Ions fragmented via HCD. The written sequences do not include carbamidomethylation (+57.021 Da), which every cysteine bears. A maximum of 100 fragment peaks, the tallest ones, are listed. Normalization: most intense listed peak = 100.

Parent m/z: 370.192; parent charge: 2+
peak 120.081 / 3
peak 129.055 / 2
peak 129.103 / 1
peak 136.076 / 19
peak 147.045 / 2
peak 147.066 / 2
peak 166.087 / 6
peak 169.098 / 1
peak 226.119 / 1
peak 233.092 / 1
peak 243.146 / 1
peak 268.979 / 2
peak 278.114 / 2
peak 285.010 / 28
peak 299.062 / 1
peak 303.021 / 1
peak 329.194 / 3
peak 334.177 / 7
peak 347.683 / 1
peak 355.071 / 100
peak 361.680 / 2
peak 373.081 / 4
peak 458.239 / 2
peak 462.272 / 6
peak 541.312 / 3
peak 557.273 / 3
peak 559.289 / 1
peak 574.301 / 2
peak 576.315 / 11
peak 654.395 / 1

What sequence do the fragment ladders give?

Precursor: m/z 370.192; charge: 2+; neutral mass: 738.369 Da.

y ions, from the C-terminus, starting at water plus a proton (19.018):
y1 166.087: +147.069 = F
y3 334.177: +168.090 = maybe A + P; order not shown
y4 462.272: +128.095 = K
y5 576.315: +114.043 = N
Subtracting the last y ion from MH+: 163.06 = Y

Starting from a proton (1.007), the b series reads from the N-terminus:
b2 278.114: +277.107 = maybe N + Y; order not shown
b(n) 574.301: +296.187 = an unassigned stretch
Last b -> MH+ - H2O (whole peptide): 147.07 = F

The steps fix YNK<gap 168.090>F, where a mass stands for residues that they leave open.

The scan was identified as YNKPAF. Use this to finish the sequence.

168.090 Da is PA, whose residues add up to 168.090.
The whole peptide comes to 738.370 Da, against 738.369 measured.

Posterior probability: 95%
Annotated peaks: 120.081 Imm-F, 136.076 Imm-Y, 166.087 y1, 278.114 b2, 334.177 y3, 361.680 prec-NH3^2, 462.272 y4, 557.273 b5-NH3, 559.289 y5-NH3, 574.301 b5, 576.315 y5